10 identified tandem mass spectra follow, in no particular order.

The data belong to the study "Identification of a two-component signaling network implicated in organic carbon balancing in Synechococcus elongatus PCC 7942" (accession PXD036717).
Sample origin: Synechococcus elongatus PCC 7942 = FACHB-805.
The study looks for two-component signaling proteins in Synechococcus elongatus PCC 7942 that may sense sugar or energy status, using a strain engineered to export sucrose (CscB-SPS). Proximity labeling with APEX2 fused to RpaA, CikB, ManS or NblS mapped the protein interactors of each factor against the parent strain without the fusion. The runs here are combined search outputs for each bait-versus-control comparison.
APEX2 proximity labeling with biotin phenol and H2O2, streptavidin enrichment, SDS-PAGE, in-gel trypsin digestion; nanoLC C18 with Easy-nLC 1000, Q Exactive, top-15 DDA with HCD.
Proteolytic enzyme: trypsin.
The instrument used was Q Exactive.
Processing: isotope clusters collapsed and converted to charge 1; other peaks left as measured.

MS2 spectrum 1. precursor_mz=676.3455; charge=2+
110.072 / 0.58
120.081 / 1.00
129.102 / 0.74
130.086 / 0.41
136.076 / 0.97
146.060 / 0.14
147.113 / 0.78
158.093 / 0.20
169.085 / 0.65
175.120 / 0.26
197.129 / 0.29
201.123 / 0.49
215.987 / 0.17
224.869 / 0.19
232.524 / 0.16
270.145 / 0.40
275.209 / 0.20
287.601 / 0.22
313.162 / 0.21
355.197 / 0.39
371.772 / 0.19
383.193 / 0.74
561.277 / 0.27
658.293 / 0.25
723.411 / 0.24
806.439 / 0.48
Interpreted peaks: {"y1 +K": 147.113, "y2 +K": 275.209, "y7": 806.439, "b4": 383.193, "y1-H2O": 129.102, "y1-NH3": 130.086, "a4": 355.197, "internal APT": 270.145, "Imm-F": 120.081, "Imm-Y": 136.076}
Best candidate: [-17.0265]-QSALYAPTFDKK (probable, 90%)
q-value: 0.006

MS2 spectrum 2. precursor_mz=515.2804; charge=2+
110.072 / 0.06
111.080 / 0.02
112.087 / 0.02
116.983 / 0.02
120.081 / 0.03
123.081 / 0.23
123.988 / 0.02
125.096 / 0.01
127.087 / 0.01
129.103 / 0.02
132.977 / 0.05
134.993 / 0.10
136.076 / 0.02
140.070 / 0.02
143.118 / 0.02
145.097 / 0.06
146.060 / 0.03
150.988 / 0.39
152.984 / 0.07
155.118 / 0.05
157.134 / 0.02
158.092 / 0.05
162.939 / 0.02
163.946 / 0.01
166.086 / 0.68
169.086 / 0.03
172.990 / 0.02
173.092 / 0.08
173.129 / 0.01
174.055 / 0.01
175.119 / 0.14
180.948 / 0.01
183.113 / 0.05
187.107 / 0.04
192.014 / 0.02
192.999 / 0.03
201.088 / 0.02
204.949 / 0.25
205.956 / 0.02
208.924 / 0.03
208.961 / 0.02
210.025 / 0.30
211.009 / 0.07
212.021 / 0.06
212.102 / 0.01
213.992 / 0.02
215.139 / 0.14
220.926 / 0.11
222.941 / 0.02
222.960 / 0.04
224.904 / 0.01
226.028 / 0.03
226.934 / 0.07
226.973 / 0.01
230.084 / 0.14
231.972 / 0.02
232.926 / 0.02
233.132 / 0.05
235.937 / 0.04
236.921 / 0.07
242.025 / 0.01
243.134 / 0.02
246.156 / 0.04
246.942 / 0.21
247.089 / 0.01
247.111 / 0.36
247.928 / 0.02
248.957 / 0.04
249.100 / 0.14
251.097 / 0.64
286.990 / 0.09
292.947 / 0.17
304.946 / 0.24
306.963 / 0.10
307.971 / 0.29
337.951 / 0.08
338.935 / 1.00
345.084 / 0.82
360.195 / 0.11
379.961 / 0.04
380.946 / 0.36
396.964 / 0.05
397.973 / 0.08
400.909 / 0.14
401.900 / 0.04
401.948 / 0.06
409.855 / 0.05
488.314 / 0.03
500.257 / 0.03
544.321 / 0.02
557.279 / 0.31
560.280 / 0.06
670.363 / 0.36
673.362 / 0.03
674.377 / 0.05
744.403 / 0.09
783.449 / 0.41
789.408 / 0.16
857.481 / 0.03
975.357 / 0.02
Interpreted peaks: {"y1 +R": 175.119, "y5": 500.257, "y6 +G": 557.279, "y7 +L": 670.363, "y8 +I": 783.449, "b2 +VM[+15.9949]": 247.111, "b3 +I": 360.195, "y1-NH3": 158.092, "b2-CH4SO": 183.113, "Imm-R-NH3": 112.087}
Best candidate: VM[+15.9949]ILGGGPNR (secure, 99%)
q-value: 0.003; Protein: Carbamoyl phosphate synthase large chain (carB, Q31QC6); Protein's organism: Synechococcus elongatus

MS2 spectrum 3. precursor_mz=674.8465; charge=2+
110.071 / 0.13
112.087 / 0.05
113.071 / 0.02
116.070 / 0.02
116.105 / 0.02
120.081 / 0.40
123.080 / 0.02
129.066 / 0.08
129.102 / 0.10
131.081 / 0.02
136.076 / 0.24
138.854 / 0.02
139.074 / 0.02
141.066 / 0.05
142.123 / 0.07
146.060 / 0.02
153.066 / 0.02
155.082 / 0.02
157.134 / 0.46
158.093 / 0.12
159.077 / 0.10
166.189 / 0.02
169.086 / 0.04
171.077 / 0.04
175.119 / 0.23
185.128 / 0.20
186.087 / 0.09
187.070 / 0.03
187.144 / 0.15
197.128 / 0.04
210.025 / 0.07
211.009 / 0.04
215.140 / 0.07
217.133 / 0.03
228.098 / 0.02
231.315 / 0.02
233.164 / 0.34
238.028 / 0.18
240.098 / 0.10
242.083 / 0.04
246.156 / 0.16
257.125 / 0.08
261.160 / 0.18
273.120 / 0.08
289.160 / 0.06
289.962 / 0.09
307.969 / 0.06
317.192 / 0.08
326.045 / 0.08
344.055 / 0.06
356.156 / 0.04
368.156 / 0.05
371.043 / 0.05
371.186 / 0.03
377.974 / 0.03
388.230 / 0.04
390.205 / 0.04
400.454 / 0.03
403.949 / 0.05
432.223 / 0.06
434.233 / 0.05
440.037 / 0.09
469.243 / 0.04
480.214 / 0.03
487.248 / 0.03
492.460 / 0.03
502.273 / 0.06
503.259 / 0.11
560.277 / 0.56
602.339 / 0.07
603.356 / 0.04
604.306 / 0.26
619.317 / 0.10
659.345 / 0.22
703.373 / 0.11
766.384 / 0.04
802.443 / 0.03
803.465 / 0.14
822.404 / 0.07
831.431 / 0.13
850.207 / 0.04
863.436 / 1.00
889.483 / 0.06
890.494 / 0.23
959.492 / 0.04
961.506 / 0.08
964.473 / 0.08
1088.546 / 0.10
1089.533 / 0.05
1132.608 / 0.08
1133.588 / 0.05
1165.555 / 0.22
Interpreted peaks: {"y1 +R": 175.119, "y2 +N": 289.160, "y3 +V": 388.230, "y5 +SE": 604.306, "y6 +V": 703.373, "y7 +Q": 831.431, "y8 +Q": 959.492, "b2 +FL": 261.160, "b3 +E": 390.205, "y1-NH3": 158.093, "a2": 233.164, "Imm-R-NH3": 112.087, "Imm-F": 120.081}
Best candidate: FLEQQVSEVNR (secure, 99%)
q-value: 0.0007

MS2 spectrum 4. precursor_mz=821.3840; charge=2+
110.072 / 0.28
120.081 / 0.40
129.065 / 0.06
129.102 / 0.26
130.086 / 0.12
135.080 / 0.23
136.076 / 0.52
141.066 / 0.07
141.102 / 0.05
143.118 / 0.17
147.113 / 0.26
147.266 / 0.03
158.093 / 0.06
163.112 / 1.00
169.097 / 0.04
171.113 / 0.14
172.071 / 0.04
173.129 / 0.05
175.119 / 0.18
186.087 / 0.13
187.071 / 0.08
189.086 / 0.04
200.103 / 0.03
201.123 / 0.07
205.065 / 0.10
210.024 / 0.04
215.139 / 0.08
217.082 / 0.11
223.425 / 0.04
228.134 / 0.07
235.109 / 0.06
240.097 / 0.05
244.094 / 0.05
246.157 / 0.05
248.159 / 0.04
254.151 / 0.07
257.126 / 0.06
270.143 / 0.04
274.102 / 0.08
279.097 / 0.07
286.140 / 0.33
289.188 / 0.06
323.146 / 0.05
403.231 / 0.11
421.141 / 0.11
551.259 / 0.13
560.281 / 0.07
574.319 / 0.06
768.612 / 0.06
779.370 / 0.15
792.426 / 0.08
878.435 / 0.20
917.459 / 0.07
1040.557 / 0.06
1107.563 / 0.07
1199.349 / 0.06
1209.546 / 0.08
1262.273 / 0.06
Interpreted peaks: {"y1 +K": 147.113, "y5": 574.319, "y8 +DEV": 917.459, "b2 +VA": 171.113, "b3 +D": 286.140, "y1-H2O": 129.102, "y1-NH3": 130.086, "a2": 143.118, "Imm-F": 120.081, "Imm-Y": 136.076}
Best candidate: VADFYEDEVEQAVK (probable, 90%)
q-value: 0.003

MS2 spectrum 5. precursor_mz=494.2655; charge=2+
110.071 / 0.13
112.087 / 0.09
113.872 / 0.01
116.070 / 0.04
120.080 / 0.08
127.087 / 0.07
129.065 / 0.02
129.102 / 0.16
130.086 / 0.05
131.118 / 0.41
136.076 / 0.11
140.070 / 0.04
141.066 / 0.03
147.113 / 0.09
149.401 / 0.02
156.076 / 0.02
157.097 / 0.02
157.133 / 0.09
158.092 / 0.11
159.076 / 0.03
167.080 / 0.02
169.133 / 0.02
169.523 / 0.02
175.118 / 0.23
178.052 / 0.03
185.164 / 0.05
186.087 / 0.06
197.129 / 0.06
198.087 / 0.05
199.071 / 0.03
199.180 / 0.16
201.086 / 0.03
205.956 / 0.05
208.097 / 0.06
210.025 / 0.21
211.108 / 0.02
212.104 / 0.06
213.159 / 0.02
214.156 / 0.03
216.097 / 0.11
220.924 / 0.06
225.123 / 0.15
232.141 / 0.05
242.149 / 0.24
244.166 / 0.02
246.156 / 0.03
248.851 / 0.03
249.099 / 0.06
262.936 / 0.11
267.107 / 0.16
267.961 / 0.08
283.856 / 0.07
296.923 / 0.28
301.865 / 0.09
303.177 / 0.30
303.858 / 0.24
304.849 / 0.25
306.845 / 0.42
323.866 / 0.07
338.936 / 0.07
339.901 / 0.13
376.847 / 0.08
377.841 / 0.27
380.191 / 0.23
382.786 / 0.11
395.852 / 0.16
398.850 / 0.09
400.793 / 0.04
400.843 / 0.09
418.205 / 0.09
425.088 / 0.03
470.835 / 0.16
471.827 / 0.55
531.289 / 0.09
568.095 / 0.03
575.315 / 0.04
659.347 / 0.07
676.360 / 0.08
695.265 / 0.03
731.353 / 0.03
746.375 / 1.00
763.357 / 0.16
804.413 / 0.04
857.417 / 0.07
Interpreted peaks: {"y1 +R": 175.118, "y2 +G": 232.141, "y3 +A": 303.177, "y4 +D": 418.205, "y5 +L": 531.289, "y6 +Q": 659.347, "y7 +S": 746.375, "b2 +LQ": 242.149, "y1-NH3": 158.092, "y8-NH3": 857.417, "b2-NH3": 225.123, "a2": 214.156, "Imm-R-NH3": 112.087}
Best candidate: LQSQLDAGR (secure, 99%)
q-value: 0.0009

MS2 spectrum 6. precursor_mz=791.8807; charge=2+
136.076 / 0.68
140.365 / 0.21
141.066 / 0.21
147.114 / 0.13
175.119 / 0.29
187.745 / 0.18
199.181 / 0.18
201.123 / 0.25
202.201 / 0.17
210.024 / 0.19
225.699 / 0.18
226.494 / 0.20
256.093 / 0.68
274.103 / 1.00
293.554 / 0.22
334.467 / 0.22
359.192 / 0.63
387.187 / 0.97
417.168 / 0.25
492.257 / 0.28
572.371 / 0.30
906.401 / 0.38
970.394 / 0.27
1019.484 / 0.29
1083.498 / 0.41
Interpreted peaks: {"y1 +R": 175.119, "y10": 1083.498, "b3 +GTD": 274.103, "b4 +I": 387.187, "y4-CH4SO": 492.257, "y9-CH4SO": 906.401, "y10-CH4SO": 1019.484, "b2-H2O": 141.066, "b3-H2O": 256.093, "a4": 359.192, "Imm-Y": 136.076}
Best candidate: GTDIILGGNADYM[+15.9949]AR (probable, 90%)
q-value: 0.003; Protein: Protein translocase subunit SecA (secA, Q55357); Protein's organism: Synechococcus elongatus

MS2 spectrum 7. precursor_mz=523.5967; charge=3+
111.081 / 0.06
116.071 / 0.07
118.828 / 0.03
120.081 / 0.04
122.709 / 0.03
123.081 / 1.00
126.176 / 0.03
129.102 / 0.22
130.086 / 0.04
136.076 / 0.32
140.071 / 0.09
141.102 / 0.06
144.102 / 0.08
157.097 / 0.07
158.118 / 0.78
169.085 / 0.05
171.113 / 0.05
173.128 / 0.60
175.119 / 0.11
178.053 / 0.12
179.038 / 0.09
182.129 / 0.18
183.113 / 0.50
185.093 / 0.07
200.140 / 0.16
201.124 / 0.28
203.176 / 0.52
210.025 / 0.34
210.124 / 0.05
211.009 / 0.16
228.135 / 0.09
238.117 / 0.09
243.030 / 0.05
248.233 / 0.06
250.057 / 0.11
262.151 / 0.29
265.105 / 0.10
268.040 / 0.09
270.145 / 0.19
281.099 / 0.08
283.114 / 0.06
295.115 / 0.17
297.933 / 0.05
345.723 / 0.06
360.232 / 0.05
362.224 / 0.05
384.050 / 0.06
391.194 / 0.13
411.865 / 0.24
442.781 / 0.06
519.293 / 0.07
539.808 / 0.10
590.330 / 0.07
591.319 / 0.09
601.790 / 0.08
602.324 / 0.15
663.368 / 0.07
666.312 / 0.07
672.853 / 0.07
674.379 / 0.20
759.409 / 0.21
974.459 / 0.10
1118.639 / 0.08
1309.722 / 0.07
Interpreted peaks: {"y1 +R": 175.119, "y3 +SE": 391.194, "y4 +K": 519.293, "y5 +M[+15.9949]": 666.312, "b2 +QV": 228.135, "y5-CH4SO": 602.324, "b2-H2O": 210.124, "a2": 200.140, "Imm-Y": 136.076}
Best candidate: QVLGNDYIM[+15.9949]KSER (probable, 90%)
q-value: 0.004

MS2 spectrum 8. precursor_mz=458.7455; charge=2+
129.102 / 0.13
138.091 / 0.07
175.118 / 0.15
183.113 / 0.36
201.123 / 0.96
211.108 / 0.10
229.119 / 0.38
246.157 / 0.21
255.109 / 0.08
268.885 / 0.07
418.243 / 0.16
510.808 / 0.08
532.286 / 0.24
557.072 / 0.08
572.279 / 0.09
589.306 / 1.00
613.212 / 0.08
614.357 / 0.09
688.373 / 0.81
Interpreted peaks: {"y1 +R": 175.118, "y2 +A": 246.157, "y4 +TA": 418.243, "y5 +N": 532.286, "y6 +G": 589.306, "y7 +V": 688.373, "b2 +EV": 229.119, "y6-NH3": 572.279, "b2-H2O": 211.108, "a2": 201.123}
Best candidate: EVVGNTAAR (secure, 99%)
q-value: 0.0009; Protein: Large ribosomal subunit protein uL6 (rplF, Q31L21); Protein's organism: Synechococcus elongatus

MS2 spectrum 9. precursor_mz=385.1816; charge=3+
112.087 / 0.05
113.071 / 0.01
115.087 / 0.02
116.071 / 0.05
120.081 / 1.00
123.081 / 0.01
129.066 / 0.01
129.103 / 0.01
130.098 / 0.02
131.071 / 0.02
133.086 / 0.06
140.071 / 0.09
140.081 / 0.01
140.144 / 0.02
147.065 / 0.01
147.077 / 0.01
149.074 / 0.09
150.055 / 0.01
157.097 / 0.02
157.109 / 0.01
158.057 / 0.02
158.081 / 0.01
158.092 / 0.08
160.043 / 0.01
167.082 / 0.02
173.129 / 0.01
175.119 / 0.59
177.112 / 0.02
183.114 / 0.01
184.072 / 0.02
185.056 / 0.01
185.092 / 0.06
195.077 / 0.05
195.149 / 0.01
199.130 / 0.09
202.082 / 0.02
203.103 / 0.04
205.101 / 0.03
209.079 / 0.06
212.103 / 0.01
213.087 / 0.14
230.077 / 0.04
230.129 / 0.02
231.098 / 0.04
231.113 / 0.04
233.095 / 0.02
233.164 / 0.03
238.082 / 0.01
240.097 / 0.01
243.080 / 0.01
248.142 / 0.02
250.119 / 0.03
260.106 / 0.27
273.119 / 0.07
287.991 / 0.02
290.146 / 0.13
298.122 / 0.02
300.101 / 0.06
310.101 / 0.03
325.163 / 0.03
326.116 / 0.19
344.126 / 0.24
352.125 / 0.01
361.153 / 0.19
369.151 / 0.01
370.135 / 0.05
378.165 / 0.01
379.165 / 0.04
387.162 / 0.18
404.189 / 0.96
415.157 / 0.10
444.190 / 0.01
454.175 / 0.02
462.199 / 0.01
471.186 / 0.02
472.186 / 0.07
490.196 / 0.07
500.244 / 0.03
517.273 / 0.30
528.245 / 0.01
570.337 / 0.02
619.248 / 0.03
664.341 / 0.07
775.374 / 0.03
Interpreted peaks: {"y1 +R": 175.119, "y2 +D": 290.146, "y3 +N": 404.189, "y4 +L": 517.273, "y5 +F": 664.341, "b2 +ET": 231.098, "b4 +MQ": 490.196, "y1-H2O": 157.109, "y1-NH3": 158.092, "y2-NH3": 273.119, "y3-NH3": 387.162, "y4-NH3": 500.244, "y6-NH3": 775.374, "b2-H2O": 213.087, "b3-H2O": 344.126, "b4-H2O": 472.186, "b5-H2O": 619.248, "a2": 203.103, "a4": 462.199, "internal ND-CO": 202.082, "internal TM-CO": 205.101, "internal ND": 230.077, "internal TM": 233.095, "internal MQ": 260.106, "internal TMQ": 361.153, "Imm-R-NH3": 112.087, "Imm-F": 120.081}
Best candidate: ETMQFLNDR (secure, 99%)
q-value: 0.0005

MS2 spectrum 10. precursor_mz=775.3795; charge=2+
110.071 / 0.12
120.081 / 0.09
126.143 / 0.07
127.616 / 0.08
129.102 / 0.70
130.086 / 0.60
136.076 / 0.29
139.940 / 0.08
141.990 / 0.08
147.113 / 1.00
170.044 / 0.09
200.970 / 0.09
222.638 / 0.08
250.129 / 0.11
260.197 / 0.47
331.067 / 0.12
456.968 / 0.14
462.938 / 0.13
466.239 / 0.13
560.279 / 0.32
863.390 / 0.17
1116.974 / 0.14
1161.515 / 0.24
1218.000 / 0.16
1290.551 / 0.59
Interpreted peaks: {"y1 +K": 147.113, "y2 +L": 260.197, "b7": 863.390, "b11": 1161.515, "b12 +E": 1290.551, "y1-H2O": 129.102, "y1-NH3": 130.086, "Imm-Y": 136.076}
Best candidate: ADDELRYPSGGELK (probable, 90%)
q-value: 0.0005; Protein: Allophycocyanin alpha-B chain (syc1273_d, P11390); Protein's organism: Synechococcus sp.